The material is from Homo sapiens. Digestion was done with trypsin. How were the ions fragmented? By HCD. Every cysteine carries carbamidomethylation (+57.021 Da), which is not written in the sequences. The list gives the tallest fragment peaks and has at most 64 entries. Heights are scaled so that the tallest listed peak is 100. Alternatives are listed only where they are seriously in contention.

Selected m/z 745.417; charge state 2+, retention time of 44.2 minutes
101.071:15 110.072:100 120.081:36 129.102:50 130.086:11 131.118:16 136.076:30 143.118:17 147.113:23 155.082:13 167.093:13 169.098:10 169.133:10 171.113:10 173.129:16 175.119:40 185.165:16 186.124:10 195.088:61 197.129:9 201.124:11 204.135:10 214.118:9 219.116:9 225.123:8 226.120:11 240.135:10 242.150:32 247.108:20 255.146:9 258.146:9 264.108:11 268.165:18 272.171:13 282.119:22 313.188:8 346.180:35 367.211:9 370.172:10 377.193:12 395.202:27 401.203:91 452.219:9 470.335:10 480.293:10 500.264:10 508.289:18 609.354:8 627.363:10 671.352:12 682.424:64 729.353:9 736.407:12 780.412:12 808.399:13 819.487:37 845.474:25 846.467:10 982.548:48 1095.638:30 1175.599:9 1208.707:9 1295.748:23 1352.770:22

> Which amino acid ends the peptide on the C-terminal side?
R, that is, arginine.

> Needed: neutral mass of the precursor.
1488.819 Da [(m/z − 1.00728) × 2].

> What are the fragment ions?
- 175.119: y1 +R
- 272.171: y2 +P
- 682.424: y6
- 819.487: y7 +H
- 982.548: y8 +Y
- 1095.638: y9 +I
- 1208.707: y10 +I
- 1295.748: y11 +S
- 1352.770: y12 +G
- 195.088: b2 +HG
- 282.119: b3 +S
- 395.202: b4 +I
- 508.289: b5 +I
- 671.352: b6 +Y
- 255.146: y2-NH3
- 264.108: b3-H2O
- 377.193: b4-H2O
- 167.093: a2
- 367.211: a4
- 480.293: a5
- 736.407: prec-H2O++
- 173.129: int SI-CO
- 201.124: int SI
- 240.135: int GSI-H2O
- 258.146: int GSI
- 110.072: H immonium
- 136.076: Y immonium

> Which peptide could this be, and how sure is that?
HGSIIYHPSLLPR, 0.85; or HGSIIYHPSILPR, 0.10

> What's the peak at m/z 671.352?
m/z 671.352 is labelled b6, which refers to the first 6 residues (HGSIIY), charge 1+.